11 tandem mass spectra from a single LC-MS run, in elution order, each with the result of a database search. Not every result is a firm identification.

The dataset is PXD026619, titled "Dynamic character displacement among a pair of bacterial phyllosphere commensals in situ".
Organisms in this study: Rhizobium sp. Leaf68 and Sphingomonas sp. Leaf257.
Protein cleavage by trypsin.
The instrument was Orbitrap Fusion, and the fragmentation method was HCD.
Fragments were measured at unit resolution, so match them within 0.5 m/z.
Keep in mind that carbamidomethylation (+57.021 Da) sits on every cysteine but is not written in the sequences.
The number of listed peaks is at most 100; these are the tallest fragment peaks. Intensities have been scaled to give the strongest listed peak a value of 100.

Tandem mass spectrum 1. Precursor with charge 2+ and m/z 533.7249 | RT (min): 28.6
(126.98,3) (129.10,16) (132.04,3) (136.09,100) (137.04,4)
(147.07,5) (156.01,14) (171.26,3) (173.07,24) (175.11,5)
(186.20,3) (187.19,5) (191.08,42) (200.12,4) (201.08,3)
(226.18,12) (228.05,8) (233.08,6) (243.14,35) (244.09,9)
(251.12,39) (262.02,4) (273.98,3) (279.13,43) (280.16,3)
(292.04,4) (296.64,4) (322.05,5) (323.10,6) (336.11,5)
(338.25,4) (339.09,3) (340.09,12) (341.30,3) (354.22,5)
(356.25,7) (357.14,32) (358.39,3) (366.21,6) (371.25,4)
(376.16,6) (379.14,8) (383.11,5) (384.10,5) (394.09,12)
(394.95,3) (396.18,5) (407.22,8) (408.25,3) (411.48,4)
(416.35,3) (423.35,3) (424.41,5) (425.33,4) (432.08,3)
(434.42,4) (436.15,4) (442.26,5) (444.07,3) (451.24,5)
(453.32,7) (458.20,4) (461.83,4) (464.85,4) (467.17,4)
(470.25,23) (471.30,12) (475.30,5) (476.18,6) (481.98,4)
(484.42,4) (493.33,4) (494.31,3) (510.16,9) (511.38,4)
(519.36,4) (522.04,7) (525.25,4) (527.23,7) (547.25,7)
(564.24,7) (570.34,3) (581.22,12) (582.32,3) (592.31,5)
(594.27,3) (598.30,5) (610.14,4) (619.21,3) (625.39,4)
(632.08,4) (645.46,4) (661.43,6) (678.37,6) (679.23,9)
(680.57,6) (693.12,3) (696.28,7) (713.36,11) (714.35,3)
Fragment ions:
| m/z | ion |
|---|---|
| 191.08 | y2 |
| 354.22 | y3 |
| 243.14 | b2 |
| 357.14 | b3 |
| 470.25 | b4 |
| 527.23 | b5 |
| 598.30 | b6 |
| 713.36 | b7 |
| 173.07 | y2-H2O |
| 226.18 | b2-NH3 |
| 340.09 | b3-NH3 |
| 510.16 | b5-NH3 |
| 581.22 | b6-NH3 |
| 696.28 | b7-NH3 |
| 442.26 | a4 |
| 136.09 | imm. Y |
| 582.32 | b6-NH3 M+1 |
| 714.35 | b7 M+1 |
Rank 1: NQNLGADYDG
Chance of being right: 0.95
Also possible: none found
Molecular formula: C43H63N13O19
Precursor error: -1.0 ppm
Cleavages seen: 7 of 9

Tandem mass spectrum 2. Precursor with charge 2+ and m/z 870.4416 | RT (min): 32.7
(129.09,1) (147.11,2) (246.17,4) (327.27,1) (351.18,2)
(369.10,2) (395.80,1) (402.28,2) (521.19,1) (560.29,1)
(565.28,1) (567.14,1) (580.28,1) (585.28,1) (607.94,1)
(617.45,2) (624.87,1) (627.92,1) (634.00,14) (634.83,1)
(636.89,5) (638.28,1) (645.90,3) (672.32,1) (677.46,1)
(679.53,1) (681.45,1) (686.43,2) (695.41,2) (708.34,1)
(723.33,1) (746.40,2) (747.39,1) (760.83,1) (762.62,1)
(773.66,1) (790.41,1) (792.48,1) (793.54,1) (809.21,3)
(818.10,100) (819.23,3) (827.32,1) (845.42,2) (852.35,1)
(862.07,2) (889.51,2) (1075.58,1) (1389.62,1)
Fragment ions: no ion series assigned
Rank 1: unknown

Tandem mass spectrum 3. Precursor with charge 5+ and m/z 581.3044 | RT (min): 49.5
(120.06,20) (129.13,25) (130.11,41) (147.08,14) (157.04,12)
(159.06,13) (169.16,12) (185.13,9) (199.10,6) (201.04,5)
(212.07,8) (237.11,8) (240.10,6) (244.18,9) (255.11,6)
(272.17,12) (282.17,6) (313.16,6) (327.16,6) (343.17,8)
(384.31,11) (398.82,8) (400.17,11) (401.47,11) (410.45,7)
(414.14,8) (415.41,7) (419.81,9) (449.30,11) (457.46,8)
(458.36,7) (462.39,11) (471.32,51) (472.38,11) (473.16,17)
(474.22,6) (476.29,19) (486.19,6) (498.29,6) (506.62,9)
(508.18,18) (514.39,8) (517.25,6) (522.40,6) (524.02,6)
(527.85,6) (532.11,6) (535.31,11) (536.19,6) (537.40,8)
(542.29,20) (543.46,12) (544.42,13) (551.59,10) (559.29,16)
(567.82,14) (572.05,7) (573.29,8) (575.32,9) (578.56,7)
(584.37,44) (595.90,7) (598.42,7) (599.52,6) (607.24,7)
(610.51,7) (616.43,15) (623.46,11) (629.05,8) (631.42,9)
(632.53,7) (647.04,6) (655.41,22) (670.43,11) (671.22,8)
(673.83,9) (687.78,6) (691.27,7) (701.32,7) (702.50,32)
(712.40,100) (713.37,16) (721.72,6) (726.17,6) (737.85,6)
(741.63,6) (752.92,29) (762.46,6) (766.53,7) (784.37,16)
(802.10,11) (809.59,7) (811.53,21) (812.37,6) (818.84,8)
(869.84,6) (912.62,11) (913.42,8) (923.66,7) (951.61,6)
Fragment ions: no ion series assigned
Rank 1: unidentified

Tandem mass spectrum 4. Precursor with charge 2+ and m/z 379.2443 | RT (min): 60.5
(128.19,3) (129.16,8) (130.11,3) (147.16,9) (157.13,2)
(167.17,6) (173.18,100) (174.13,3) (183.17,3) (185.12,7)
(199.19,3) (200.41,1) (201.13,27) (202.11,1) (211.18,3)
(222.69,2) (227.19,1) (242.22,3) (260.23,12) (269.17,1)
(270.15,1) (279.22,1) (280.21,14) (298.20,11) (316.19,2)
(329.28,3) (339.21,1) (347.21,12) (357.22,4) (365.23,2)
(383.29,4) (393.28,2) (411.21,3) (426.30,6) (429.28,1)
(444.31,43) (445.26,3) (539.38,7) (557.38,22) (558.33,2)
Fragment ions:
| m/z | ion |
|---|---|
| 147.16 | y1 |
| 260.23 | y2 |
| 347.21 | y3 |
| 444.31 | y4 |
| 222.69 | y4++ |
| 557.38 | y5 |
| 201.13 | b2 |
| 411.21 | b4 |
| 129.16 | y1-H2O |
| 242.22 | y2-H2O |
| 329.28 | y3-H2O |
| 426.30 | y4-H2O |
| 539.38 | y5-H2O |
| 183.17 | b2-H2O |
| 173.18 | a2 |
| 383.29 | a4 |
| 445.26 | y4 M+1 |
| 558.33 | y5 M+1 |
Rank 1: SLLPSIK
Chance of being right: 0.90
Also possible: none found
Molecular formula: C35H64N8O10
Precursor error: -0.7 ppm
Cleavages seen: 5 of 6

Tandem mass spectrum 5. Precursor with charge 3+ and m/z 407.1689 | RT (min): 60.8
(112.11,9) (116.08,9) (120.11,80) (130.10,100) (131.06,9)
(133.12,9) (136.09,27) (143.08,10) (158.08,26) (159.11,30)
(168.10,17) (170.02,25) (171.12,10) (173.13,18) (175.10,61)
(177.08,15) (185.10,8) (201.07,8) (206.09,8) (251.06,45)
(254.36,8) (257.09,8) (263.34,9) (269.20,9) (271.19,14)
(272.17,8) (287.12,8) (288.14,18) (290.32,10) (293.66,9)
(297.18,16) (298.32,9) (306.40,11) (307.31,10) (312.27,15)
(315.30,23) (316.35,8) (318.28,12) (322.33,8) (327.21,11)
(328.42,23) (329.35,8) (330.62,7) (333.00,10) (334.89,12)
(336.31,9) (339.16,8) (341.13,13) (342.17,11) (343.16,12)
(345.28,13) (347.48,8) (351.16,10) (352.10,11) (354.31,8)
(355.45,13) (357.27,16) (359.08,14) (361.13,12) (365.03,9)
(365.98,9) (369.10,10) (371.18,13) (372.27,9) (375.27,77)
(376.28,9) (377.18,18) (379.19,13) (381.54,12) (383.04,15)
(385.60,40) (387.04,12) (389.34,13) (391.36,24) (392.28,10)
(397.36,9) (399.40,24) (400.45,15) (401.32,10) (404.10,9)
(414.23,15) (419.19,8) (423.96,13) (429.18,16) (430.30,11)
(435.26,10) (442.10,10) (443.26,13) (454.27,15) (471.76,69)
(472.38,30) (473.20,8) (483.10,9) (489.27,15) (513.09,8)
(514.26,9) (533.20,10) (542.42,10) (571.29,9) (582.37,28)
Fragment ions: no ion series assigned
Rank 1: no reliable match

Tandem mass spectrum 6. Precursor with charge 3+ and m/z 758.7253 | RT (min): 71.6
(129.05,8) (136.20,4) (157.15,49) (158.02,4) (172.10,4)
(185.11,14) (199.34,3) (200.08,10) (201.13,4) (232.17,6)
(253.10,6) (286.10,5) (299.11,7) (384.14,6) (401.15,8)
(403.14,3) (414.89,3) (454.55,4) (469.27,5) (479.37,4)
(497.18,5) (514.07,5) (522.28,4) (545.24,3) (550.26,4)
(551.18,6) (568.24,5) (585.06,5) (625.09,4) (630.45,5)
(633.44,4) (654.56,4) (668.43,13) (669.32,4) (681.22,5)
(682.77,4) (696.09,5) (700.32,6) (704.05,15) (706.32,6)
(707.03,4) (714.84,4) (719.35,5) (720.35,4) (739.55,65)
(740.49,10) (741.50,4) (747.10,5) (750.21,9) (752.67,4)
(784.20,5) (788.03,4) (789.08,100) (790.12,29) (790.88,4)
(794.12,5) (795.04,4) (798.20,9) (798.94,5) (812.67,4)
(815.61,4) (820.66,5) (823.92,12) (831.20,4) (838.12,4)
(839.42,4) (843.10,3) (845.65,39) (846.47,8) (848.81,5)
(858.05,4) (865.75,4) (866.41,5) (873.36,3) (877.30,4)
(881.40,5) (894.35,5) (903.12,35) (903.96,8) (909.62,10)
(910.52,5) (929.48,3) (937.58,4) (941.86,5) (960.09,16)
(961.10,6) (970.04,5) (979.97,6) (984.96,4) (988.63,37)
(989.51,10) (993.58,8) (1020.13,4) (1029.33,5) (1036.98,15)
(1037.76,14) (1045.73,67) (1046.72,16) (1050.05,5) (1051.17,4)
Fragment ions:
| m/z | ion |
|---|---|
| 232.17 | y2 |
| 668.43 | y12++ |
| 704.05 | y13++ |
| 739.55 | y14++ |
| 789.08 | y15++ |
| 845.65 | y16++ |
| 903.12 | y17++ |
| 960.09 | y18++ |
| 988.63 | y19++ |
| 1045.73 | y20++ |
| 185.11 | b2 |
| 299.11 | b3 |
| 157.15 | a2 or y1-H2O |
| 1036.98 | y20-NH3++ or y20-H2O++ |
Rank 1: AINGNDIVAASVLSGNRNFEGR
Chance of being right: 0.99
Also possible: none found
Molecular formula: C95H156N32O33
Precursor error: +1.2 ppm
Cleavages seen: 10 of 21

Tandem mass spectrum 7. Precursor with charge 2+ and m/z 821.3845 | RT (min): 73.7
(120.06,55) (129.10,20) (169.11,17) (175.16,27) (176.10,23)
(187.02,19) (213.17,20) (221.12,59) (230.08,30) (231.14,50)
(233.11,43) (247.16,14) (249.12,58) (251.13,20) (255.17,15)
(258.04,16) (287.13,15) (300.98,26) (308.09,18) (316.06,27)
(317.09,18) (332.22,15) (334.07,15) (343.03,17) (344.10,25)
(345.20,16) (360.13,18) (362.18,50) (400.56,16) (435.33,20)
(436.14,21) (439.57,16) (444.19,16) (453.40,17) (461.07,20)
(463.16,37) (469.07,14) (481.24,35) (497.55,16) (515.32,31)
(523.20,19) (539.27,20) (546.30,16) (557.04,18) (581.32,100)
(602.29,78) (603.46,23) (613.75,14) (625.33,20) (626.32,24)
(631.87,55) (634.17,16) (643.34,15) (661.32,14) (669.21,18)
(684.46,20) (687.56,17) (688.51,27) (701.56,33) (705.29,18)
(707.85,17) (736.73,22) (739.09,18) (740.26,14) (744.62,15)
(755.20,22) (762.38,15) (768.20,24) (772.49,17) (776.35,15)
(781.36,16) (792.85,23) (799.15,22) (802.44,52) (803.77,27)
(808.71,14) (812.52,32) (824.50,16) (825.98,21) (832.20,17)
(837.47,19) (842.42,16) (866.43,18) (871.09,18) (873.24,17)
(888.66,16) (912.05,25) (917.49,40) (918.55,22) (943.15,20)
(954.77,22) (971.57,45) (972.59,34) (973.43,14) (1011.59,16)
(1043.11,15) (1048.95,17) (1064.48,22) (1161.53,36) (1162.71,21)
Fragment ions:
| m/z | ion |
|---|---|
| 175.16 | y1 |
| 515.32 | y5 |
| 602.29 | y6 |
| 701.56 | y7 |
| 802.44 | y8 |
| 917.49 | y9 |
| 1064.48 | y10 |
| 1161.53 | y11 |
| 581.32 | y11++ |
| 631.87 | y12++ |
| 249.12 | b2 |
| 481.24 | b4 |
| 287.13 | y2-NH3 |
| 231.14 | b2-H2O |
| 362.18 | b3-H2O |
| 463.16 | b4-H2O |
| 221.12 | a2 |
| 812.52 | precursor-H2O++ |
| 603.46 | y6 M+1 |
| 918.55 | y9 M+1 |
| 1162.71 | y11 M+1 |
Rank 1: FTMTPFDTVSGGPER
Chance of being right: 0.99
Also possible: none found
Molecular formula: C72H108N18O24S
Precursor error: +2.4 ppm
Cleavages seen: 10 of 14

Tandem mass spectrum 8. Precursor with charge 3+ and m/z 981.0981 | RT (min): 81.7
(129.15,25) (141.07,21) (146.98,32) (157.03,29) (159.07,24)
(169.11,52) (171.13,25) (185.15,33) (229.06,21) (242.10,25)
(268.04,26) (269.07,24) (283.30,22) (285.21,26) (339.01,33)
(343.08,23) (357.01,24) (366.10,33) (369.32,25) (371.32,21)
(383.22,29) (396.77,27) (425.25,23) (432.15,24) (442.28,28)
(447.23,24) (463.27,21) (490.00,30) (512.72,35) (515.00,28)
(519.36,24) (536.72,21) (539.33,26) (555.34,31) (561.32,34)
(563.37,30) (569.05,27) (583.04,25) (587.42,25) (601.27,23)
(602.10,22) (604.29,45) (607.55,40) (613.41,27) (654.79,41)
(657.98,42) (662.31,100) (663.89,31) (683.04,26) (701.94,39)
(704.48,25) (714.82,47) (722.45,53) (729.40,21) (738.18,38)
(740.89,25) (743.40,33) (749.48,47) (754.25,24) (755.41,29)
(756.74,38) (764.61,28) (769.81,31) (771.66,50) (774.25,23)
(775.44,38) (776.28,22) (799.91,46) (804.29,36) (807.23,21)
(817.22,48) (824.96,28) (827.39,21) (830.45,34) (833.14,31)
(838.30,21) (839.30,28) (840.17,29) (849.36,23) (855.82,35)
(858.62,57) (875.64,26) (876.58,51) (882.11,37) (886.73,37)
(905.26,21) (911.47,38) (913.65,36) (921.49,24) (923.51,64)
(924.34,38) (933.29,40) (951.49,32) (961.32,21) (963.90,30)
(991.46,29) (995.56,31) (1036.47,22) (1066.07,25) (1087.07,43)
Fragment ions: no ion series assigned
Rank 1: none found

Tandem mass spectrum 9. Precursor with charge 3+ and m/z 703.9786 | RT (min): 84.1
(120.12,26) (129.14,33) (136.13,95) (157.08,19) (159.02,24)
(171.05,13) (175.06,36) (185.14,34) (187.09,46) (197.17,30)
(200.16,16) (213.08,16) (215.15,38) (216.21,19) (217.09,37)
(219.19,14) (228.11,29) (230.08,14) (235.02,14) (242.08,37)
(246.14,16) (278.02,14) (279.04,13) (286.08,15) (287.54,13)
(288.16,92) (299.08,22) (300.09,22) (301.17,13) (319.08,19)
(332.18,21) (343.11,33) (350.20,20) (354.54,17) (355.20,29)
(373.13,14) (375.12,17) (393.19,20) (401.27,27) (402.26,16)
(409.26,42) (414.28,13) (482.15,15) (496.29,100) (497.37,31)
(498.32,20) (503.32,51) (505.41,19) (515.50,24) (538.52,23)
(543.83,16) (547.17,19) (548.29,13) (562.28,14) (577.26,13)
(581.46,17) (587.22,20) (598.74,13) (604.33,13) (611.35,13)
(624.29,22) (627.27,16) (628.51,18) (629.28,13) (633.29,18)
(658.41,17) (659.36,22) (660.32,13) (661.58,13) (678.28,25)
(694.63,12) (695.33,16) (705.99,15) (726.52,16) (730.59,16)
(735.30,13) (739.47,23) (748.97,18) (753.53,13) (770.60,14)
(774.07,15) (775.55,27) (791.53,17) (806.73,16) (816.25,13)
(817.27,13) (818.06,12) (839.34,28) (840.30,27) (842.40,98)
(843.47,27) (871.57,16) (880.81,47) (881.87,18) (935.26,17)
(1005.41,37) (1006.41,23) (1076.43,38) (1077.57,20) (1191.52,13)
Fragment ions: no ion series assigned
Rank 1: none found

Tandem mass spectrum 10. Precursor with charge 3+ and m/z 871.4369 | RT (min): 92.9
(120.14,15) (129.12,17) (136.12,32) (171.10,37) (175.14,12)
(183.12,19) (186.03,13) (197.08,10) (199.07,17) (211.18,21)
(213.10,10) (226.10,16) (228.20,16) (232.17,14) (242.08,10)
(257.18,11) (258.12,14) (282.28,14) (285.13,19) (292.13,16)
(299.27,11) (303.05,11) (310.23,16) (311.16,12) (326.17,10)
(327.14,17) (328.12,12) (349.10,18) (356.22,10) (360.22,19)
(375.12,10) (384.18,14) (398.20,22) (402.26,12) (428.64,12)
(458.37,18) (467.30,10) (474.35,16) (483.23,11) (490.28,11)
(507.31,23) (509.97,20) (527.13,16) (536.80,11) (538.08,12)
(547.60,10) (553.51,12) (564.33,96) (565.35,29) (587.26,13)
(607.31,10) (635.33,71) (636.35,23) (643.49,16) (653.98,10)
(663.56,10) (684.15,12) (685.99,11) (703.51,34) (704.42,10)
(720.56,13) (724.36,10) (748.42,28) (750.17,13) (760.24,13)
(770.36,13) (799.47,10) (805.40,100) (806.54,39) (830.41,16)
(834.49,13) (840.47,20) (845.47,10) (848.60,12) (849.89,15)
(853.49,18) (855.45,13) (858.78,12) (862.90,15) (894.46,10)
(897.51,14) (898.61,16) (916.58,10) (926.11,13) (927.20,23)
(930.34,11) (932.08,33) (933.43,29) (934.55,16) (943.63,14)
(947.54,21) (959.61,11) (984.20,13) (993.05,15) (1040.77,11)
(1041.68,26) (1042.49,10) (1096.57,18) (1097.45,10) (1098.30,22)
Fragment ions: no ion series assigned
Rank 1: unassigned

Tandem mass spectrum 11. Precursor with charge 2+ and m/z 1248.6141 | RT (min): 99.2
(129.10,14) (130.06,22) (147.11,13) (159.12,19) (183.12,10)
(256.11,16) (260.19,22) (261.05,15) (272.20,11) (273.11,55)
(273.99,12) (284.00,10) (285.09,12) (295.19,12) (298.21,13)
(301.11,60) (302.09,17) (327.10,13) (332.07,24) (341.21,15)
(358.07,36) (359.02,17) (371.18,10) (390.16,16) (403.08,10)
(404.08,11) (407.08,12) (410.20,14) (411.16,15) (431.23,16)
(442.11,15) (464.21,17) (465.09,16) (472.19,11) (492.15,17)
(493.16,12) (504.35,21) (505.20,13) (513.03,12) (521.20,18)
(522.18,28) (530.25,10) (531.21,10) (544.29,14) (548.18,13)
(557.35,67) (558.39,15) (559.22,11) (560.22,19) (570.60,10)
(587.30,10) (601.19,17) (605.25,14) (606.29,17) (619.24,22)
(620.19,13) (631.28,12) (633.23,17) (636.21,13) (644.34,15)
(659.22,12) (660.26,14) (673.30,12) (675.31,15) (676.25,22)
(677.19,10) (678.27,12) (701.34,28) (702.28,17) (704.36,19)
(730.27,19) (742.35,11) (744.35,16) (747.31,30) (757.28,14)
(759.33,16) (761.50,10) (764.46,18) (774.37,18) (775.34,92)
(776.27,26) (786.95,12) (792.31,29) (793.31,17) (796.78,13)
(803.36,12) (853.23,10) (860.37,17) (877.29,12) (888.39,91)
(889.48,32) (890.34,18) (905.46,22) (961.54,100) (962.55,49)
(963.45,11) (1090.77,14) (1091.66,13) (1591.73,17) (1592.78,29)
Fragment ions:
| m/z | ion |
|---|---|
| 147.11 | y1 |
| 260.19 | y2 |
| 557.35 | y5 |
| 644.34 | y6 |
| 701.34 | y7 |
| 961.54 | y9 |
| 1591.73 | y15 |
| 301.11 | b2 |
| 358.07 | b3 |
| 521.20 | b4 |
| 636.21 | b5 |
| 792.31 | b7 |
| 905.46 | b8 |
| 129.10 | y1-H2O |
| 130.06 | y1-NH3 |
| 371.18 | y3-H2O |
| 284.00 | b2-NH3 |
| 341.21 | b3-NH3 |
| 619.24 | b5-NH3 |
| 675.31 | b6-H2O |
| 676.25 | b6-NH3 |
| 774.37 | b7-H2O |
| 775.34 | b7-NH3 |
| 888.39 | b8-NH3 |
| 273.11 | a2 |
| 159.12 | imm. W |
| 558.39 | y5 M+1 |
| 677.19 | b6-NH3 M+1 |
| 702.28 | y7 M+1 |
| 776.27 | b7-NH3 M+1 |
| 793.31 | b7 M+1 |
| 889.48 | b8-NH3 M+1 |
| 962.55 | y9 M+1 |
Rank 1: NWGYDGVLPYAVAEPYGSPAELK
Chance of being right: 0.99
Also possible: none found
Molecular formula: C117H166N26O35
Precursor error: +5.1 ppm
Cleavages seen: 12 of 22